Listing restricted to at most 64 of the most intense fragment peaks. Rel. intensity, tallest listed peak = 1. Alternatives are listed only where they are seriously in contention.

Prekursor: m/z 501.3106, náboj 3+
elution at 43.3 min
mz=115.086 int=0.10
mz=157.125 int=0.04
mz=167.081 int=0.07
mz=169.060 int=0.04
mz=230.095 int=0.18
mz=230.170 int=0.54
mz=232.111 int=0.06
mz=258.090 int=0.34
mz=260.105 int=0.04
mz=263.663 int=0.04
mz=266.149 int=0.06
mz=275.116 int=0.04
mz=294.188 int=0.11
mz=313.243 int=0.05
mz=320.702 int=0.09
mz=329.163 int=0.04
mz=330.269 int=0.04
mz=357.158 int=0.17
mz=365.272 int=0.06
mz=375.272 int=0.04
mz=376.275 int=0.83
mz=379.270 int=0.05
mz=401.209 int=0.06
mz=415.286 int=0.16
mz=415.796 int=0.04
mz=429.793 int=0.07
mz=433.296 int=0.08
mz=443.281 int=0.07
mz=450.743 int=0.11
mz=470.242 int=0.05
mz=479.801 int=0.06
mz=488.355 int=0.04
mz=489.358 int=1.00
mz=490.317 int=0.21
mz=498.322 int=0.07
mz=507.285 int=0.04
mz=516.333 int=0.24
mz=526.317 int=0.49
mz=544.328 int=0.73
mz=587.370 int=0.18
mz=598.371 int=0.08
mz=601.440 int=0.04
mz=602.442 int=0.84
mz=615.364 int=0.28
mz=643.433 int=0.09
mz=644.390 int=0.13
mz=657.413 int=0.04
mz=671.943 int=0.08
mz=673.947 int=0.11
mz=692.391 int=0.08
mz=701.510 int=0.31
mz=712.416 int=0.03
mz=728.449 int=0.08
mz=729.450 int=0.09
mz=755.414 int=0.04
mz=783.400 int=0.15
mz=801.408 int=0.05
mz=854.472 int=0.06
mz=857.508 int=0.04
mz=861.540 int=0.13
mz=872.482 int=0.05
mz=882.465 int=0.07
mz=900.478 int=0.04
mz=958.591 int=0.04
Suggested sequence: EGK[+229.1629]PC[+57.0215]VLIK[+229.1629]
Confidence: confident, 99%
Modifications: a TMT 6/10/11-plex tag on K3, carbamidomethylation on C5 and a TMT 6/10/11-plex tag on K9 | Formula: C62[13C]8H122N14[15N]2O17S | Calculated monoisotopic mass: 1500.9104 Da | Mass error: -0.3 ppm | Share of listed intensity explained: 71% | From protein: Sodium/potassium-transporting ATPase subunit beta (ATP1B1, A0ABI7W9M3) | Residues: 171-179 | Observed mass: 1500.910 Da | Residues whose order the peaks leave open: E1-K3
Peak assignments:
376.275,y1+
489.358,y2+
602.442,y3+
701.510,y4+
861.540,y5+
958.591,y6+
479.801,y6++
544.328,b3+
801.408,b5+
401.209,b5++
900.478,b6+
450.743,b6++
507.285,b7++
169.060,b2-H2O+
526.317,b3-H2O+
263.663,b3-H2O++
783.400,b5-H2O+
882.465,b6-H2O+
516.333,a3+
872.482,a6+
230.095,int. PC[+57.0215]-CO
232.111,int. C[+57.0215]V-CO
258.090,int. PC[+57.0215]
260.105,int. C[+57.0215]V
357.158,int. PC[+57.0215]V
415.286,int. GK[+229.1629]
470.242,int. PC[+57.0215]VL
230.170,tag ion

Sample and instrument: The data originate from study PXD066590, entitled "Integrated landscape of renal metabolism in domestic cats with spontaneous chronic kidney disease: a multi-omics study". Species sampled: Felis catus. The sample: material: kidney cortex. Cleaved with trypsin. MS instrument: Orbitrap Fusion Lumos.